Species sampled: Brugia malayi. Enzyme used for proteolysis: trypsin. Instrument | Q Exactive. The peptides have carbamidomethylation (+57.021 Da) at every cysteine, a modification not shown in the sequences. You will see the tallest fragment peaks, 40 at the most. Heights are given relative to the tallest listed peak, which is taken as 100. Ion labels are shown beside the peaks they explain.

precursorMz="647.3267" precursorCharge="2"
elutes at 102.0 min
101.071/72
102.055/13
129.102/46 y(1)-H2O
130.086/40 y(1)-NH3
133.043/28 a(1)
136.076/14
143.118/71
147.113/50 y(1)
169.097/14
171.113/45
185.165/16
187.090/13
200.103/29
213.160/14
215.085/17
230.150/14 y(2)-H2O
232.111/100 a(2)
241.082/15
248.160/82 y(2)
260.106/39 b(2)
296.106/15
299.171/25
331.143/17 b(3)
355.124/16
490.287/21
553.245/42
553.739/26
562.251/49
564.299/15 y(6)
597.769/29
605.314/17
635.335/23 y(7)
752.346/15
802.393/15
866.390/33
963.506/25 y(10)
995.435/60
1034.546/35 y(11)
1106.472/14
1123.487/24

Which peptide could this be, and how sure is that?
CVATNIAGSATTK, probability 0.99
Looks chimeric with: VAQENM[+15.9949]DEITK (2+), giving 171.113 is b(2), 299.171 is b(3), 490.287 is y(4), 605.314 is y(5), 752.346 is y(6), 866.390 is y(7), 995.435 is y(8), 1123.487 is y(9)